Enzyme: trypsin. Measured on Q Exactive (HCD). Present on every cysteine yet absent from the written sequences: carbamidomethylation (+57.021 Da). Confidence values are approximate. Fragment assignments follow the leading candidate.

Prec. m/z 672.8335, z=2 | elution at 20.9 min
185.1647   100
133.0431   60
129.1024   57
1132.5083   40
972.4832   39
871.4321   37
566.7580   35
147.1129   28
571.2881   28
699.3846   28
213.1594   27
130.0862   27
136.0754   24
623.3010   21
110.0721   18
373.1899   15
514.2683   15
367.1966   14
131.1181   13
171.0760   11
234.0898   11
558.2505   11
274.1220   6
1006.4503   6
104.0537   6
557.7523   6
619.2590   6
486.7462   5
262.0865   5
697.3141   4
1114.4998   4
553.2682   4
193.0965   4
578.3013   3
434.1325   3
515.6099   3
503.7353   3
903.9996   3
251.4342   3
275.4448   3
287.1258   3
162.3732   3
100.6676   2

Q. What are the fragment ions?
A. 147.1129: y1, 367.1966: y3, 514.2683: y4, 571.2881: y5, 699.3846: y6, 871.4321: y8, 972.4832: y9, 486.7462: y9(2+), 1132.5083: y10, 566.7580: y10(2+), 623.3010: y11(2+), 213.1594: b2, 373.1899: b3, 129.1024: y1-18, 130.0862: y1-17, 1114.4998: y10-18, 557.7523: y10-18(2+), 558.2505: y10-17(2+), 185.1647: a2, 234.0898: internal CT-28, 262.0865: internal CT, 274.1220: internal LC, 434.1325: internal CTGD, 133.0431: C(cam) immonium, 136.0754: Y immonium

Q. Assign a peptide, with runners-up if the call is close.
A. VLCTGDKGFGYK - almost certain, 99%

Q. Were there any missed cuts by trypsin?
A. 1, after K7.